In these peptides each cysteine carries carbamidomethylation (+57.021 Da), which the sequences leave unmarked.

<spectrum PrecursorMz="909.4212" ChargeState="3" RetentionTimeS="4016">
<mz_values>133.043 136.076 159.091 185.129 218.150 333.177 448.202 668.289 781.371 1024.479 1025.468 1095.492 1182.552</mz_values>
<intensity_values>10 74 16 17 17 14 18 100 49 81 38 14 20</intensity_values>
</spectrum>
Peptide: IATLEAEGYACYTTSAGWLGYDDAK
Estimated confidence: highly likely, 90%
Elemental formula: C121H176N28O42S
Calculated mass: 2725.2218 Da
Order not shown by the fragments: I1-A2, T3-T14, G17-W18, G20-Y21, A24-K25
Labelled peaks: 218.15 -> y2 | 333.18 -> y3 | 448.20 -> y4 | 668.29 -> y6 | 781.37 -> y7 | 1024.48 -> y9 | 1095.49 -> y10 | 1182.55 -> y11 | 185.13 -> b2 | 133.04 -> imm C(cam) | 136.08 -> imm Y | 159.09 -> imm W

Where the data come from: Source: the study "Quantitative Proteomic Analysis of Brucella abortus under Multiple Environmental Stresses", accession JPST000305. Sample species: Brucella abortus. Sample conditions: strain: 104-M; material: cells. Protease for the digest: trypsin. Measurements were performed with Q Exactive as the instrument.